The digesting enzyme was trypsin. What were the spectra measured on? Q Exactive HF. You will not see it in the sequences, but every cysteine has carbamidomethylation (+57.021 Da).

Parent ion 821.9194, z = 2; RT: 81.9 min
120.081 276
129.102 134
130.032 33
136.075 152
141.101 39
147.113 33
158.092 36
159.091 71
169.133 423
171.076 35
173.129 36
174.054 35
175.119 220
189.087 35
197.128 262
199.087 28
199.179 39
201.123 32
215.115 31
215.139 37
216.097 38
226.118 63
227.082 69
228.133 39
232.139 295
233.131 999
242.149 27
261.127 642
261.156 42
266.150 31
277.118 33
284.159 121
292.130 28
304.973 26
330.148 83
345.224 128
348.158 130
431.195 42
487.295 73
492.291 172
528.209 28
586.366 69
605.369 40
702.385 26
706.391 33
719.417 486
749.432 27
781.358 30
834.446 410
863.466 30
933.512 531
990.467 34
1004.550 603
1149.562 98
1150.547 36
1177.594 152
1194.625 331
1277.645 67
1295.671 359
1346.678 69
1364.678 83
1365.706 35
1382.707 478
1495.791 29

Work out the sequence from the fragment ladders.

The precursor appears at m/z 821.9194 with charge 2+; its neutral mass is 1641.824 Da.

y series, read from the C-terminus, starting from water plus a proton (19.018):
y1 175.119: +156.101 = R
y2 232.139: +57.020 = G
y3 345.224: +113.085 = L/I
y4 492.291: +147.067 = F
y6 719.417: +227.126 = possibly A + R, or L/I + N, or Q + V
y7 834.446: +115.029 = D
y8 933.512: +99.066 = V
y9 1004.550: +71.038 = A
y10 1194.625: +190.075 = W(+3.99)
y11 1295.671: +101.046 = T
y12 1382.707: +87.036 = S
y13 1495.791: +113.084 = L/I
Remaining mass between the last y ion and MH+: 147.04 = M(+15.99)

b ladder as read from the N-terminus, with a proton (1.007) as the base:
b2 261.127: +260.120 = possibly L/I + M(+15.99), or P + Y
b3 348.158: +87.031 = S

So far the sequence reads M(+15.99)LSTW(+3.99)AVD[gap 227.126]FLGR, with masses in place of the unread parts. Leu and Ile weigh the same, so both are written L.

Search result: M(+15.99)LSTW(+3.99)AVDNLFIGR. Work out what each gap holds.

227.126 Da is NL, whose residues add up to 227.127.
Whole peptide: calculated 1641.818 Da, measured 1641.824.

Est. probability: 90%
Fragment matches:
120.081  F immonium
158.092  y1-NH3+
159.091  W immonium
171.076  int ST-H2O
173.129  int LS-CO
175.119  y1+
189.087  int ST
197.128  b2-CH4SO+
201.123  int LS
215.115  y2-NH3+
228.133  int NL
232.139  y2+
233.131  a2+
261.127  b2+
284.159  b3-CH4SO+
292.130  int TW(+3.99)
330.148  b3-H2O+
345.224  y3+
348.158  b3+
431.195  b4-H2O+
492.291  y4+
702.385  y6-NH3+
719.417  y6+
834.446  y7+
933.512  y8+
1004.550  y9+
1177.594  y10-NH3+
1194.625  y10+
1295.671  y11+
1382.707  y12+
1495.791  y13+